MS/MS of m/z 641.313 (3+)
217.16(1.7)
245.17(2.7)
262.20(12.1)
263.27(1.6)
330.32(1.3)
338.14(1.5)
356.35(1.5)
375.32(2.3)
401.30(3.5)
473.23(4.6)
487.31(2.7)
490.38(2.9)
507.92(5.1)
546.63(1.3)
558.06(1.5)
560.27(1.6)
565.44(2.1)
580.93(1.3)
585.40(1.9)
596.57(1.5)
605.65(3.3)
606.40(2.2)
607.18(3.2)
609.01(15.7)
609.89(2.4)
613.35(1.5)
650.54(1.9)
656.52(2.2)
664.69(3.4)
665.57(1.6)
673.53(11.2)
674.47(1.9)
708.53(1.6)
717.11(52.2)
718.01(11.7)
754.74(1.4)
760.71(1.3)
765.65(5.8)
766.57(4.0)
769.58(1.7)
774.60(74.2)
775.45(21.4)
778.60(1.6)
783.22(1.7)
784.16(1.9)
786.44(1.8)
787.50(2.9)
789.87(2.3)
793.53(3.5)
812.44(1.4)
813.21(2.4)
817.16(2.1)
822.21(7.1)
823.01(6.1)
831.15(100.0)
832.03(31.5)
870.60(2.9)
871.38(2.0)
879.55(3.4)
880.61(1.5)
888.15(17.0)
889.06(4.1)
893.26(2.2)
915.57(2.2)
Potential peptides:
  FNLDSESDVQHYGIGLK - firm
PTMs: none; Theoretical neutral mass: 1920.9218 Da; Intensity explained: 64%; Backbone bonds with an ion: 11 of 16; Protein: Electron transfer flavoprotein-ubiquinone oxidoreductase (PP_4203, Q88F95); Position in protein: 208-224; Measured neutral mass: 1920.917 Da
Fragment ions:
217.16(1.7) <unknown>
245.17(2.7) <b2-NH3>
262.20(12.1) <b2>
263.27(1.6) <unknown>
330.32(1.3) <unknown>
338.14(1.5) <unknown>
356.35(1.5) <unknown>
375.32(2.3) <b3>
401.30(3.5) <unknown>
473.23(4.6) <unknown>
487.31(2.7) <y5>
490.38(2.9) <b4>
507.92(5.1) <y9++>
546.63(1.3) <unknown>
558.06(1.5) <unknown>
560.27(1.6) <unknown>
565.44(2.1) <y10++>
580.93(1.3) <unknown>
585.40(1.9) <unknown>
596.57(1.5) <unknown>
605.65(3.3) <unknown>
606.40(2.2) <unknown>
607.18(3.2) <unknown>
609.01(15.7) <y11++>
609.89(2.4) <unknown>
613.35(1.5) <unknown>
650.54(1.9) <unknown>
656.52(2.2) <unknown>
664.69(3.4) <unknown>
665.57(1.6) <unknown>
673.53(11.2) <y12++>
674.47(1.9) <unknown>
708.53(1.6) <unknown>
717.11(52.2) <y13++>
718.01(11.7) <unknown>
754.74(1.4) <unknown>
760.71(1.3) <unknown>
765.65(5.8) <unknown>
766.57(4.0) <unknown>
769.58(1.7) <unknown>
774.60(74.2) <y14++>
775.45(21.4) <unknown>
778.60(1.6) <unknown>
783.22(1.7) <unknown>
784.16(1.9) <unknown>
786.44(1.8) <unknown>
787.50(2.9) <y7>
789.87(2.3) <unknown>
793.53(3.5) <b7>
812.44(1.4) <unknown>
813.21(2.4) <unknown>
817.16(2.1) <unknown>
822.21(7.1) <unknown>
823.01(6.1) <unknown>
831.15(100.0) <y15++>
832.03(31.5) <unknown>
870.60(2.9) <unknown>
871.38(2.0) <unknown>
879.55(3.4) <unknown>
880.61(1.5) <unknown>
888.15(17.0) <y16++>
889.06(4.1) <unknown>
893.26(2.2) <unknown>
915.57(2.2) <y8>

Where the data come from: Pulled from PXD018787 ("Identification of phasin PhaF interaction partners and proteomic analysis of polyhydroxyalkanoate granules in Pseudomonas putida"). The sample originates from Pseudomonas putida KT2440. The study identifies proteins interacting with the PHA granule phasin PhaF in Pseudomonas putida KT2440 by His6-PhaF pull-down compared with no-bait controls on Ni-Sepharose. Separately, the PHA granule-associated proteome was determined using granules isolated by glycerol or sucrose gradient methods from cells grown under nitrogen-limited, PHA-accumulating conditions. The sample: strain: KT2440; material: PHA granules; medium: M63 nitrogen-limited minimal medium with 15 mM sodium octanoate; time: 24 hours; extract: sucrose gradient granule isolation. Proteins were digested with trypsin. The spectra come from LTQ Orbitrap Velos, and fragmentation was by CID. Expect fragment mass errors of up to 0.5 m/z.